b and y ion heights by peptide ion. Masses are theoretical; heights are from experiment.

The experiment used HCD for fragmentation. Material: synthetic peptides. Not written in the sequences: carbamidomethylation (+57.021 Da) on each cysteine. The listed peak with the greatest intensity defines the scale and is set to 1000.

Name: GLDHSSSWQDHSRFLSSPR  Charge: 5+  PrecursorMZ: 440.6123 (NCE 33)
171.113:100 = b2;
175.119:180 = y1;
272.172:90 = y2;
359.204:70 = y3;
362.865:150 = y9+++;
401.207:30 = y10+++;
431.748:70 = y7++;
446.236:280 = y4;
475.264:390 = y8++;
505.920:60 = y12+++;
534.931:100 = y13+++;
543.794:1000 = y9++;
559.320:80 = y5;
563.941:60 = y14+++;
592.952:80 = y15+++;
601.307:630 = y10++;
665.337:650 = y11++;
706.388:110 = y6;
758.376:180 = y12++;
801.892:160 = y13++

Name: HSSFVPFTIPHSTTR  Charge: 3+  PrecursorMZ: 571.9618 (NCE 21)
175.119:20 = y1;
225.098:170 = b2;
301.156:30 = y5++;
312.130:20 = b3;
328.164:110 = b6++;
349.683:900 = y6++;
401.698:20 = b7++;
406.225:90 = y7++;
452.222:170 = b8++;
456.749:50 = y8++;
459.199:20 = b4;
464.246:50 = y4;
508.764:40 = b9++;
557.290:70 = b10++;
558.267:270 = b5;
578.809:340 = y10++;
601.305:50 = y5;
625.819:40 = b11++;
628.343:50 = y11++;
698.358:1000 = y6;
701.878:20 = y12++;
745.394:180 = y13++;
788.910:160 = y14++;
802.388:60 = b7;
811.442:50 = y7;
903.436:200 = b8;
912.490:60 = y8;
1016.520:200 = b9;
1059.558:20 = y9;
1156.611:60 = y10

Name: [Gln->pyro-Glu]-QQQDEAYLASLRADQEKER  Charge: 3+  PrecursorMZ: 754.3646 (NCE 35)
175.119:410 = y1;
240.098:840 = b2;
304.162:50 = y2;
368.156:500 = b3;
432.257:200 = y3;
483.183:390 = b4;
516.265:60 = y8++;
561.299:30 = y4;
572.807:90 = y9++;
612.226:140 = b5;
616.323:380 = y10++;
651.842:750 = y11++;
683.263:90 = b6;
689.358:350 = y5;
708.384:860 = y12++;
789.915:990 = y13++;
804.385:50 = y6;
825.434:1000 = y14++;
875.422:90 = y7;
889.955:510 = y15++;
947.469:550 = y16++;
1011.498:120 = y17++

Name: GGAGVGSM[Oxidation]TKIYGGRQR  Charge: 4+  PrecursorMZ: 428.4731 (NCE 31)
115.050:100 = b2;
175.119:70 = y1;
186.087:100 = b3;
243.109:110 = b4;
287.164:20 = y5++;
303.178:10 = y2;
342.177:20 = b5;
360.209:20 = y9+++;
368.696:60 = y6++;
409.221:100 = y10+++;
425.238:180 = y7++;
438.231:180 = y11+++;
457.238:1000 = y12+++;
490.261:250 = y13+++;
509.268:410 = y14+++;
532.947:50 = y15+++;
539.809:290 = y9++;
573.322:20 = y5;
613.327:80 = y10++;
656.843:70 = y11++;
685.354:500 = y12++;
736.385:20 = y6;
763.399:10 = y14++

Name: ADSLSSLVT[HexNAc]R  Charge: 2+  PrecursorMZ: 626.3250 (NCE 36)
175.119:140 = y1;
187.071:180 = b2;
274.103:320 = b3;
474.219:10 = b5;
479.246:30 = y2;
578.314:80 = y3;
691.398:70 = y4;
773.404:10 = b8;
778.430:240 = y5;
865.463:1000 = y6;
978.547:70 = y7;
1065.579:60 = y8

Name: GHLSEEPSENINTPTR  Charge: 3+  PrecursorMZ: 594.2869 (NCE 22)
187.113:10 = y3++;
195.088:30 = b2;
237.637:10 = y4++;
294.659:10 = y5++;
308.172:30 = b3;
351.201:30 = y6++;
373.219:180 = y3;
375.674:40 = b7++;
408.222:50 = y7++;
419.190:50 = b8++;
472.743:30 = y8++;
474.267:160 = y4;
483.712:60 = b9++;
524.246:30 = b5;
540.733:250 = b10++;
564.786:160 = y10++;
588.310:1000 = y5;
597.275:340 = b11++;
653.289:320 = b6;
654.297:140 = b12++;
701.394:110 = y6;
704.821:90 = b13++;
750.342:10 = b7;
815.437:160 = y7;
837.374:70 = b8;
944.480:40 = y8;
966.416:80 = b9;
1031.512:20 = y9;
1080.459:180 = b10;
1193.543:20 = b11

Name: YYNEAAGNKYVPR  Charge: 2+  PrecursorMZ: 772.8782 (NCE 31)
175.119:333 = y1;
272.172:867 = y2;
327.134:400 = b2;
371.240:267 = y3;
441.177:300 = b3;
488.272:100 = y9++;
534.303:233 = y4;
552.793:200 = y10++;
570.219:167 = b4;
609.815:700 = y11++;
641.257:100 = b5;
662.398:133 = y5;
691.347:633 = y12++;
776.441:200 = y6;
833.463:900 = y7;
904.500:1000 = y8;
975.537:967 = y9;
1104.580:433 = y10;
1218.623:733 = y11;
1273.585:100 = b11

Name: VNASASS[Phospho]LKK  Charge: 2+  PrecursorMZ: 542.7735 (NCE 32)
147.113:160 = y1;
214.119:1000 = b2;
275.208:110 = y2;
285.156:280 = b3;
388.292:40 = y3;
400.699:40 = y7++;
436.218:120 = y8++;
493.239:310 = y9++;
642.322:90 = y5;
713.359:80 = y6;
800.391:380 = y7;
871.428:520 = y8;
985.471:220 = y9

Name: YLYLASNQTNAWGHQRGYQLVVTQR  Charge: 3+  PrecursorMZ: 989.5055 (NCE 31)
175.119:105 = y1;
277.155:1000 = b2;
303.178:47 = y2;
404.225:35 = y3;
440.218:465 = b3;
503.294:23 = y4;
553.302:58 = b4;
602.362:23 = y5;
610.349:35 = y10++;
624.339:35 = b5;
674.378:81 = y11++;
715.446:23 = y6;
742.908:93 = y12++;
771.418:256 = y13++;
864.458:163 = y14++;
899.977:116 = y15++;
953.473:23 = b8;
956.998:198 = y16++;
980.974:23 = b17++;
1007.522:326 = y17++;
1054.520:23 = b9;
1071.551:174 = y18++;
1126.535:12 = b19++;
1128.573:279 = y19++;
1172.089:791 = y20++;
1207.607:884 = y21++;
1264.149:337 = y22++;
1345.681:267 = y23++

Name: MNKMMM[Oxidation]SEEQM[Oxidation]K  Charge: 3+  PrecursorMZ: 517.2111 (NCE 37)
147.113:1000 = y1;
246.091:333 = b2;
294.148:954 = y2;
374.186:805 = b3;
384.166:80 = y6++;
422.207:241 = y3;
505.226:644 = b4;
551.249:621 = y4;
636.267:195 = b5;
652.771:92 = y10++;
680.292:402 = y5;
709.793:126 = y11++;
767.324:839 = y6;
914.359:138 = y7;
1045.400:138 = y8;
1176.440:161 = y9

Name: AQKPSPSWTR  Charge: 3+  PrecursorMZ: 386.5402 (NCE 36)
175.119:520 = y1;
200.103:240 = b2;
213.129:30 = b4++;
276.167:460 = y2;
323.669:140 = y5++;
328.198:10 = b3;
415.711:10 = y7++;
425.251:30 = b4;
462.246:690 = y3;
512.283:120 = b5;
549.278:1000 = y4;
646.331:630 = y5;
733.363:270 = y6;
830.416:780 = y7